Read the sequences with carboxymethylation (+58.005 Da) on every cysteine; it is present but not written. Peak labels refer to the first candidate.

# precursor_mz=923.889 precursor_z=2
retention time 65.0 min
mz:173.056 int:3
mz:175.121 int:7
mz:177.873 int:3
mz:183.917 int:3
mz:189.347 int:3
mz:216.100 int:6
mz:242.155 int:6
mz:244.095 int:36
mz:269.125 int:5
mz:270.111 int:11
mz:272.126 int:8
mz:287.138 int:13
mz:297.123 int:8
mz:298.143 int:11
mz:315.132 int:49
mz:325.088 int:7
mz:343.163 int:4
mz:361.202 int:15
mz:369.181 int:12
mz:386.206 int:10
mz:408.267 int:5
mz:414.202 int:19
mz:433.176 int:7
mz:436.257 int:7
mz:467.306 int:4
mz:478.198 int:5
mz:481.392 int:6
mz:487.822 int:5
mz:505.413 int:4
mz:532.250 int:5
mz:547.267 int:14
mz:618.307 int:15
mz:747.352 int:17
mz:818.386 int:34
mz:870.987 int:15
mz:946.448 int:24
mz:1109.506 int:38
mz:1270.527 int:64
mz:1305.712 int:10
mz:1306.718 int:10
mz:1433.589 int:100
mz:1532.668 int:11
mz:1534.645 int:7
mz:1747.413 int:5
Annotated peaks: 173.056 [b2+], 175.121 [y1+], 216.100 [a3+], 244.095 [b3+], 272.126 [int(AEA)], 287.138 [a4+], 297.123 [b4-H2O+], 315.132 [b4+], 325.088 [int(YC)], 361.202 [y2+], 386.206 [a5+], 414.202 [b5+], 547.267 [y4+], 618.307 [y5+], 747.352 [y6+], 818.386 [y7+], 946.448 [y8+], 1109.506 [y9+], 1270.527 [y10+], 1433.589 [y11+], 1532.668 [y12+]
Peptide: GDAAVYCYQAEAGEWR (99%)
Elemental formula: C80H111N21O28S | Source protein: Kelch repeat and BTB domain-containing protein 11 (Kbtbd11, Q8BNW9) | Protein's organism: Mus musculus | Measured neutral mass: 1845.763 Da

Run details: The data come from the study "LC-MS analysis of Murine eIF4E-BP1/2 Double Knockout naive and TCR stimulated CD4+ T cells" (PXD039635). Origin (species): Mus musculus. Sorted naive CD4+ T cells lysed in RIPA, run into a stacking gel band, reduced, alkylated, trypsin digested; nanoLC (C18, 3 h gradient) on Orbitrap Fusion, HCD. Sample details: material: CD4+ T cells. The sample was digested using trypsin. Measurements were performed with Orbitrap Fusion as the instrument.